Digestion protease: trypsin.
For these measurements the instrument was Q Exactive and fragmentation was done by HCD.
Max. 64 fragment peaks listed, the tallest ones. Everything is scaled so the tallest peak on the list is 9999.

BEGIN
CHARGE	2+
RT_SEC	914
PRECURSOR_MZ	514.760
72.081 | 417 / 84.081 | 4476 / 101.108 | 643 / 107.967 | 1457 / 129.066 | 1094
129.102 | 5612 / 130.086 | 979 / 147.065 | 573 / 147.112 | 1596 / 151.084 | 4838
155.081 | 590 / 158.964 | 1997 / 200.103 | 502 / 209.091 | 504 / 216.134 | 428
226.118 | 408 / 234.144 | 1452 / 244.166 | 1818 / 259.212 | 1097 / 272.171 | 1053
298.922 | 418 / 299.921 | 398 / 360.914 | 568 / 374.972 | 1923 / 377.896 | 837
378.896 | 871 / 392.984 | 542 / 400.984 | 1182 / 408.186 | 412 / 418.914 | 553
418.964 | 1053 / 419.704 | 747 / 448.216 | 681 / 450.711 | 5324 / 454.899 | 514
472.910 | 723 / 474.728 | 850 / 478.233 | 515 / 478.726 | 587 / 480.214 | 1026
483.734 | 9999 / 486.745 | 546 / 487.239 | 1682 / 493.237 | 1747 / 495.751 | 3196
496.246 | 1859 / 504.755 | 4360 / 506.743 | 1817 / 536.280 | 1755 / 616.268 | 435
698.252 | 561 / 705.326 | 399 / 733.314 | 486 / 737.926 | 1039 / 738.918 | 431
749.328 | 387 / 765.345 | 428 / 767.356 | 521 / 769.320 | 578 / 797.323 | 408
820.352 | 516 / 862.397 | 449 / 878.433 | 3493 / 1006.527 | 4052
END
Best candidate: unidentified
Observed mass: 1027.505 Da